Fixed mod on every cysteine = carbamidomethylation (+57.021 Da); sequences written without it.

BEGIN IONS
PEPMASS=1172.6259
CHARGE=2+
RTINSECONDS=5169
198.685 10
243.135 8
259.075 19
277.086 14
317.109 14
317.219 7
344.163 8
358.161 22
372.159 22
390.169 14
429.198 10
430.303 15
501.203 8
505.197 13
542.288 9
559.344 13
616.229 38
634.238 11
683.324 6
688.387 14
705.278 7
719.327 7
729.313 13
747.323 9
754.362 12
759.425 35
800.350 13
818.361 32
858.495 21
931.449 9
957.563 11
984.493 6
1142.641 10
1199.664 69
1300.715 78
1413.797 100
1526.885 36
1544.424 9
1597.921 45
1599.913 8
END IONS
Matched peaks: 317.219 is y3 +GIK, 430.303 is y4 +L, 559.344 is y5 +E, 688.387 is y6 +E, 759.425 is y7 +A, 858.495 is y8 +V, 957.563 is y9 +V, 1142.641 is y11 +GQ, 1199.664 is y12 +G, 1300.715 is y13 +T, 1413.797 is y14 +L, 1526.885 is y15 +I, 1597.921 is y16 +A, 277.086 is b2 +EM(ox), 390.169 is b3 +L, 634.238 is b5 +ED, 747.323 is b6 +I, 818.361 is b7 +A, 931.449 is b8 +I, 259.075 is b2-H2O, 372.159 is b3-H2O, 501.203 is b4-H2O, 616.229 is b5-H2O, 683.324 is b6-CH4SO, 729.313 is b6-H2O, 754.362 is b7-CH4SO, 800.350 is b7-H2O, 719.327 is a6, 243.135 is int(LE), 358.161 is int(LED), 429.198 is int(EDIA), 505.197 is int(M(ox)LED)
Interpretation: EM(ox)LEDIAILTGGQVVAEELGIK (high)
Molecular formula: C102H174N24O36S
Monoisotopic mass: 2343.2243 Da
Share of listed intensity explained: 91%
Backbone bonds with an ion: 16 of 21
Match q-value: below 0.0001
Source protein: Chaperonin GroEL (groL, A0A0B7GQ81)
Protein positions: 286-307
Precursor neutral mass: 2343.237 Da

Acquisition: Sample details: organism: Treponema phagedenis; material: cell pellet. Digestion of the proteins employed trypsin. Instrument = Q Exactive.